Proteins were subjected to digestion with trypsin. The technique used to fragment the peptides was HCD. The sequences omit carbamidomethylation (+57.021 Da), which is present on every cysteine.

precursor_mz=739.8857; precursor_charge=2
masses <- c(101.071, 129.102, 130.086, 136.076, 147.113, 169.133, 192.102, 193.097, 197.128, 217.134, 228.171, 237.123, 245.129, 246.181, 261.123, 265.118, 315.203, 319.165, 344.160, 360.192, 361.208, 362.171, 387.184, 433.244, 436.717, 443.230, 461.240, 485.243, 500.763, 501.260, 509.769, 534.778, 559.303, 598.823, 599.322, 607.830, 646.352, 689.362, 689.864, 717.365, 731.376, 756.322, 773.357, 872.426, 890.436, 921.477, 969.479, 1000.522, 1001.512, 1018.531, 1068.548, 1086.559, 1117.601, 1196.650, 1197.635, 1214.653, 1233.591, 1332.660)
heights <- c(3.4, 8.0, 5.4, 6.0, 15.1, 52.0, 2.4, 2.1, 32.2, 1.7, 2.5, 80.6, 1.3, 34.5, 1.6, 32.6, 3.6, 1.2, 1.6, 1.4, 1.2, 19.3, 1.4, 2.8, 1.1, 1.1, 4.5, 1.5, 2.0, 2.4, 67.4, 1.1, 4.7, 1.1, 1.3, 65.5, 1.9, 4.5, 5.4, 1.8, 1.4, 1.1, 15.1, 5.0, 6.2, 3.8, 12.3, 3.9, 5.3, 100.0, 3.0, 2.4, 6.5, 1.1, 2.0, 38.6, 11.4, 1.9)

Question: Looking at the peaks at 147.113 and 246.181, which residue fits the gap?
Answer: The step is 99.068; valine (V) has residue mass 99.068 and matches it.

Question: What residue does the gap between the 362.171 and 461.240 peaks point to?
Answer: The spacing of 99.069 matches valine (V), whose residue mass is 99.068.

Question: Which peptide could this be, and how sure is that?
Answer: TYPVPFQREDVK
Reliability: very strong, 99%
Alternatives: -

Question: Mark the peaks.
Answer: 1018.53 is y8 | 237.12 is a2 | 509.77 is y8(2+) | 607.83 is y10(2+) | 169.13 is internal PV-CO | 1214.65 is y10 | 246.18 is y2 | 265.12 is b2 | 197.13 is internal PV | 362.17 is b3 | 773.36 is internal PFQRED | 147.11 is y1 | 1233.59 is b10 | 129.10 is y1-H2O | 1117.60 is y9 | 136.08 is immonium Y | 689.86 is y11(2+) M+1 | 130.09 is y1-NH3 | 1001.51 is y8-NH3 | 559.30 is y9(2+) | 689.36 is y11(2+) | 461.24 is b4 | 1000.52 is y8-H2O | 921.48 is y7 | 101.07 is immonium Q | 433.24 is a4 | 228.17 is y2-H2O | 501.26 is y8-NH3(2+) | 1197.64 is y10-NH3 | 500.76 is y8-H2O(2+) | 1332.66 is b11 | 646.35 is y5 | 217.13 is internal PF-CO | 261.12 is internal YP | 344.16 is b3-H2O | 360.19 is internal YPV | 731.38 is parent-NH3(2+) | 599.32 is y10-NH3(2+) | 245.13 is internal PF | 361.21 is y3 | 443.23 is b4-H2O | 598.82 is y10-H2O(2+) | 1196.65 is y10-H2O